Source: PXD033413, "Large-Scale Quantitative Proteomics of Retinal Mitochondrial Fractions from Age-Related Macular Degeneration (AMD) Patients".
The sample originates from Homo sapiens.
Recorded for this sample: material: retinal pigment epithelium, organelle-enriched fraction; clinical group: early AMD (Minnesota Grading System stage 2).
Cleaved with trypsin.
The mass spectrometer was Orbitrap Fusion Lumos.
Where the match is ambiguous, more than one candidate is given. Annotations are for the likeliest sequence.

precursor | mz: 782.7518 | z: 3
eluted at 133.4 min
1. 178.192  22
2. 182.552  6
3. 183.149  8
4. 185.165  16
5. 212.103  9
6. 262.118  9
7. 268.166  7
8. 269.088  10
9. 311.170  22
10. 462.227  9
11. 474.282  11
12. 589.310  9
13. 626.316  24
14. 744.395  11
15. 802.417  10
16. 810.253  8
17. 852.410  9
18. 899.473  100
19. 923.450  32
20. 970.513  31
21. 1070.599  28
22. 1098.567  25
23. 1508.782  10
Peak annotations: a2+ 185.165 | internal PN 212.103 | internal PNV 311.170 | y3+ 474.282 | y4+ 589.310 | y6+ 802.417 | y7+ 899.473 | y8+ 970.513 | y9+ 1098.567 | y13+ 1508.782
Ranked matches:
- IVPGGVVTDPEALQAPNVDWLR - probable
Explained intensity: 57% | Cleavages seen: 7 of 21 | Organism: Homo sapiens | Residues the ladder does not order: I1-D9, P10-L13, N17-V18, W20-R22